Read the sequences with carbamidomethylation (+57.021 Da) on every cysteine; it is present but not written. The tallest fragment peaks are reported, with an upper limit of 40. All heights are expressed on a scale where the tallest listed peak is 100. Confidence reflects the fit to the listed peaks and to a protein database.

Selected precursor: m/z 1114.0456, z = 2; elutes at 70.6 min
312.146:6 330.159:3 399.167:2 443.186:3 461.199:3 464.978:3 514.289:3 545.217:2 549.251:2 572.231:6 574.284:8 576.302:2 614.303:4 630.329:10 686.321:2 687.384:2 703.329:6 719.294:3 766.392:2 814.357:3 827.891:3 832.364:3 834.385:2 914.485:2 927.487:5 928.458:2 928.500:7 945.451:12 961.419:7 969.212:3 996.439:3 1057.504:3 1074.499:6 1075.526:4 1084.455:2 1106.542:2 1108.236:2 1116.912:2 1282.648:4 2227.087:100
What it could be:
  ELSMIEEIEPEPSLGNGGLGR - 90%
PTMs: none | Elemental formula: C94H155N25O35S | Monoisotopic mass: 2226.0838 Da | Precursor mass error: -3.2 ppm | Matched intensity: 27%
Ion assignments: b3 330.159, b4-H2O 443.186, b4 461.199, b5 574.284, y7 630.329, b6 703.329, b7-H2O 814.357, b7 832.364, y10 927.487, b8 945.451, b9 1074.499, y13 1282.648

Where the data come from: Proteins were cut into peptides with trypsin.